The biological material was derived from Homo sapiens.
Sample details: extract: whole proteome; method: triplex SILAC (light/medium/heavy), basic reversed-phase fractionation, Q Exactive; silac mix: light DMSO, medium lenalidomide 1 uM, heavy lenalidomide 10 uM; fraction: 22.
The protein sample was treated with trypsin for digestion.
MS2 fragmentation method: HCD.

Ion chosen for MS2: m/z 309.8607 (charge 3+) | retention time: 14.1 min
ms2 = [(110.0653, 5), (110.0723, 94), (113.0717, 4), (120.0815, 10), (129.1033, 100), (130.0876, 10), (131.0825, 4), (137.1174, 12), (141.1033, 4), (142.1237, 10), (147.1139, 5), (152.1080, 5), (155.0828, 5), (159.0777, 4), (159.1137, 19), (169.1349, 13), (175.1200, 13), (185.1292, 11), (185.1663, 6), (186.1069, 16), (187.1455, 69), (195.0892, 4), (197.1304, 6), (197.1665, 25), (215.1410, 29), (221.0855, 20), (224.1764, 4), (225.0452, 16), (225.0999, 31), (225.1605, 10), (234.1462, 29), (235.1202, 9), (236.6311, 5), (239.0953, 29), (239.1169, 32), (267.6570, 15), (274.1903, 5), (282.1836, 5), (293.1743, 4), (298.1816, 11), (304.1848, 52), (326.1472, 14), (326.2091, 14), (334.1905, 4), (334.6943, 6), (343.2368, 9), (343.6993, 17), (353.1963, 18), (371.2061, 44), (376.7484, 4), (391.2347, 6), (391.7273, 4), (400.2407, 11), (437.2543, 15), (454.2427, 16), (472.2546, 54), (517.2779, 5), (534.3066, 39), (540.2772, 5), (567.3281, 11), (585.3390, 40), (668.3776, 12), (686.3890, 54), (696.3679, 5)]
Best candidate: KLTLTHSK, 0.99
Modifications: none | Molecular formula: C41H74N12O12 | Calculated mass: 926.5549 Da | Mass error: +5.8 ppm | Share of listed intensity explained: 71% | Protein: Dedicator of cytokinesis protein 8 (DOCK8, Q8NF50) | Protein positions: 1767-1774 | Taxon: Homo sapiens | Neutral mass: 926.560 Da | Residues whose order the peaks leave open: none
What each peak is:
* 110.0723 = Imm-H
* 129.1033 = y1-H2O+
* 130.0876 = y1-NH3+
* 147.1139 = y1+
* 186.1069 = y3++
* 187.1455 = int LT-CO
* 197.1304 = int LT-H2O
* 215.1410 = int LT
* 224.1764 = b2-H2O+
* 225.0999 = int HS
* 225.1605 = b2-NH3+
* 234.1462 = y2+
* 236.6311 = y4++
* 239.1169 = int TH
* 293.1743 = y5++
* 304.1848 = parent-NH3+++
* 326.1472 = int THS
* 326.2091 = b3-NH3+
* 334.6943 = y6-H2O++
* 343.2368 = b3+
* 343.6993 = y6++
* 353.1963 = y3-H2O+
* 371.2061 = y3+
* 391.2347 = b7++
* 391.7273 = y7-NH3++
* 400.2407 = y7++
* 454.2427 = y4-H2O+
* 472.2546 = y4+
* 567.3281 = y5-H2O+
* 585.3390 = y5+
* 668.3776 = y6-H2O+
* 686.3890 = y6+